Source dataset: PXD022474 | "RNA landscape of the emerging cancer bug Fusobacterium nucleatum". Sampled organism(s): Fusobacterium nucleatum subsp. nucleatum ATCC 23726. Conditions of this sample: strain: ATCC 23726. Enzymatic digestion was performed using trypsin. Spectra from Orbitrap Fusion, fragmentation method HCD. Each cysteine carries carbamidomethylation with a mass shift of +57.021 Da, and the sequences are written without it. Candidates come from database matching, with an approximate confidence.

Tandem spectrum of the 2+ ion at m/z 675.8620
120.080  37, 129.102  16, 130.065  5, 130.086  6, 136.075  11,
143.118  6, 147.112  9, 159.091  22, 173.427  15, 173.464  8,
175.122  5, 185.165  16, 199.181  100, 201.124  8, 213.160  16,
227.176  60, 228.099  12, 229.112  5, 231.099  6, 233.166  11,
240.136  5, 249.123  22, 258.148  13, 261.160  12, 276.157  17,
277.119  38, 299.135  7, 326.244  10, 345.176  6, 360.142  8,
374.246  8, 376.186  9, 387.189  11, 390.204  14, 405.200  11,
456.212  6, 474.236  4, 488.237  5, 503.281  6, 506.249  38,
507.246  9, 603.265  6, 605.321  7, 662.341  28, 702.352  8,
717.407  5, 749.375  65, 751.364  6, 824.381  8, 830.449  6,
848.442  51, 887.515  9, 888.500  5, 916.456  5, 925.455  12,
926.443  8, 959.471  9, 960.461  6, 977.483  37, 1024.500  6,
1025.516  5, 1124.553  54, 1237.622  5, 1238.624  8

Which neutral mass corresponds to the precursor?
First m/z − 1.00728, then × 2: 1349.709 Da.

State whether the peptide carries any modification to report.
Modifications to report: none.

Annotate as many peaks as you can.
* 147.112 = y1
* 276.157 = y2
* 405.200 = y3
* 506.249 = y4
* 605.321 = y5
* 662.341 = y6
* 749.375 = y7
* 848.442 = y8
* 977.483 = y9
* 1124.553 = y10
* 227.176 = b2
* 374.246 = b3
* 129.102 = y1-18
* 130.086 = y1-17
* 258.148 = y2-18
* 387.189 = y3-18
* 488.237 = y4-18
* 959.471 = y9-18
* 960.461 = y9-17
* 199.181 = a2
* 201.124 = int. VT
* 231.099 = int. TE
* 233.166 = int. LF-28
* 249.123 = int. FE-28
* 261.160 = int. LF
* 277.119 = int. FE
* 345.176 = int. SGVT
* 360.142 = int. TEE
* 376.186 = int. FEV
* 390.204 = int. LFE
* 120.080 = imm. F

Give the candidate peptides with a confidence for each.
1) ILFEVSGVTEEK	confident

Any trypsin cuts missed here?
The peptide contains none.